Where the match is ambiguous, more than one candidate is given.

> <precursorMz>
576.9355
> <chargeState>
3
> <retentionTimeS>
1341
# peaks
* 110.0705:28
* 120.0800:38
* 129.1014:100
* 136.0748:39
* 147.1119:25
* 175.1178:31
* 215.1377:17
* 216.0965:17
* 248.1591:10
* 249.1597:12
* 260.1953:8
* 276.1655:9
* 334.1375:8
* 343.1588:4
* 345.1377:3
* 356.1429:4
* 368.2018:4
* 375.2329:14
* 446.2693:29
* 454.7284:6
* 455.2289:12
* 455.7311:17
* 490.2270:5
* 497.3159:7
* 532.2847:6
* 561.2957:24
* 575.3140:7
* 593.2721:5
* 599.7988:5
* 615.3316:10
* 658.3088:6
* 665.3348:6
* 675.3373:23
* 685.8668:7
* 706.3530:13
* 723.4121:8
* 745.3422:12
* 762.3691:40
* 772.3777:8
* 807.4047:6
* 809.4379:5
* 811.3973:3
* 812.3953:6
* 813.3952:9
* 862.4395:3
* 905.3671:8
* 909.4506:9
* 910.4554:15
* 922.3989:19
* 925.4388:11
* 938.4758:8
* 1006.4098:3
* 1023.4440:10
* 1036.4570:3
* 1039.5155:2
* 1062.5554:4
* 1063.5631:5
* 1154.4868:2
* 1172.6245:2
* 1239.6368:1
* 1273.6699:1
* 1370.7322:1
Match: IKGEFMTC(+57.02)SNDATVR
Estimated probability: 98%
Chemical formula: C71H117N21O25S2
Theoretical neutral mass: 1727.7971 Da
Error: -7.2 ppm
Share of listed intensity explained: 38%
Bond coverage: 9 of 14
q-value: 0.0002
Source protein: WD repeat-containing protein 70 (WDR70, Q9NW82)
Location: 295-309
Taxon: Homo sapiens
Precursor neutral mass: 1727.785 Da
Residues whose order the peaks leave open: I1-F5, T13-V14
Matched peaks: y7 762.3691 | immonium F 120.0800 | y1 175.1178 | y4 446.2693 | y5 561.2957 | y6 675.3373 | y8 922.3989 | y3 375.2329 | b6 706.3530 | y7-NH3 745.3422 | y9 1023.4440 | y8-NH3 905.3671 | int GEF 334.1375 | b5 575.3140 | y6-NH3 658.3088 | b7 807.4047 | b9-H2O 1036.4570 | y10 1154.4868

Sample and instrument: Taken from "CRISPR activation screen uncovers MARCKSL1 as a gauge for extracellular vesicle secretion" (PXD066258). Organism(s): Homo sapiens. The study asks how cells balance plasma membrane budding and late endosome fusion in extracellular vesicle release, following up a CRISPRa screen that identified MARCKSL1 as a regulator of CD63 surface display. These runs are gel bands from TurboID proximity biotinylation pull-downs used to find MARCKSL1 interaction partners in human cells. The sample was digested using trypsin. For these spectra the fragmentation method was HCD.